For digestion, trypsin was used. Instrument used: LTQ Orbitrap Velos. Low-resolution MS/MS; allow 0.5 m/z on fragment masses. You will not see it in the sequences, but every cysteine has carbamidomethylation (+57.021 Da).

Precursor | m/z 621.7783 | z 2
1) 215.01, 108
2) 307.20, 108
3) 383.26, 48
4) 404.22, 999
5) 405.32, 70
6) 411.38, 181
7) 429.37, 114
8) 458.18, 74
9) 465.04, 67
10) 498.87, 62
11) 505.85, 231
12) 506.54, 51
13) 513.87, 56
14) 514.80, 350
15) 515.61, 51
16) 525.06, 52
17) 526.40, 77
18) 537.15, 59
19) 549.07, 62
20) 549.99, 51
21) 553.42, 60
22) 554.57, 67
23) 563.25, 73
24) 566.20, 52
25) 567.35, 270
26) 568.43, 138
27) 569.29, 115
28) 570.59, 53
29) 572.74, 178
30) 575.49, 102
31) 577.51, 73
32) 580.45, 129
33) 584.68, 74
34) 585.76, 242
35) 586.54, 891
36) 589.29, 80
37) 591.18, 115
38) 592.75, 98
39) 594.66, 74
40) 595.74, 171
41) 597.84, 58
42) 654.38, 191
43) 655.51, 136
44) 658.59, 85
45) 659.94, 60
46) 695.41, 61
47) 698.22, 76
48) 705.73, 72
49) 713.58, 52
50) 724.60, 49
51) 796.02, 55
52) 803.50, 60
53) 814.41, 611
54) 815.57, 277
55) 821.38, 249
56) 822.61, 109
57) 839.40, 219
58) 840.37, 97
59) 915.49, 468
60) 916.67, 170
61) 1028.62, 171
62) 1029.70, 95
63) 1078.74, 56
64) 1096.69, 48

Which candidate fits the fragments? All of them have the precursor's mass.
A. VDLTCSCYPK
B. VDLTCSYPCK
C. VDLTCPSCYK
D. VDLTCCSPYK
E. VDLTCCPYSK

Option: B; peptide: VDLTCSYPCK. Count of matched b and y ions: 11 for A, 14 for B, 10 for C, 10 for D and 10 for E.

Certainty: confident
Interpreted peaks:
307.20: y(2)+
404.22: y(3)+
405.32: y(3)+ isotope
411.38: b(4)-H2O+
429.37: b(4)+
505.85: y(8)-H2O++
514.80: y(8)++
567.35: y(4)+
589.29: b(5)+
654.38: y(5)+
814.41: y(6)+
815.57: y(6)+ isotope
821.38: b(7)-H2O+
839.40: b(7)+
840.37: b(7)+ isotope
915.49: y(7)+
916.67: y(7)+ isotope
1028.62: y(8)+
1029.70: y(8)+ isotope